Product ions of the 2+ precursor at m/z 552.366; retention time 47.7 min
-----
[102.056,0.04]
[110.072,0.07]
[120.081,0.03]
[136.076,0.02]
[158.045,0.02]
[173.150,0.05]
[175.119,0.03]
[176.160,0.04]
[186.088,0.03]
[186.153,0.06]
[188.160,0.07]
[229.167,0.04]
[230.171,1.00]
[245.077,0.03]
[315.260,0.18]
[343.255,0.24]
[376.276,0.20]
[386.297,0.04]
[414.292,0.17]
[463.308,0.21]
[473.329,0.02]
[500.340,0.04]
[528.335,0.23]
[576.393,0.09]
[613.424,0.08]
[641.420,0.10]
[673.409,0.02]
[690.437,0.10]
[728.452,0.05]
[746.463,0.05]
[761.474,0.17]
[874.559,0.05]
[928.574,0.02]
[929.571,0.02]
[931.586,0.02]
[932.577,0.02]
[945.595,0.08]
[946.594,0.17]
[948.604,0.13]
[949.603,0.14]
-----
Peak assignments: 376.28 = y1 +K(+229.16), 463.31 = y2 +S, 576.39 = y3 +I, 761.47 = y6 +GAG, 343.26 = b1 +(+229.16)-L, 528.34 = b4 +GAG, 641.42 = b5 +I, 728.45 = b6 +S, 315.26 = a1, 500.34 = a4, 613.42 = a5, 186.09 = internal GAG, 230.17 = tag ion
Interpretation: (+229.16)-LGAGISK(+229.16)
P(correct): 0.40
Not ruled out: (+229.16)-LAGGISK(+229.16) (0.40)
These differ by one swap of neighbours.
Measured neutral mass: 1102.717 Da

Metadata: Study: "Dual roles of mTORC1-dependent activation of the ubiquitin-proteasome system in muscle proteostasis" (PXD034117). Sample source (organism): Mus musculus. Conditions of this sample: material: skeletal muscle. Peptides were produced with trypsin as the protease. Instrument | Q Exactive HF.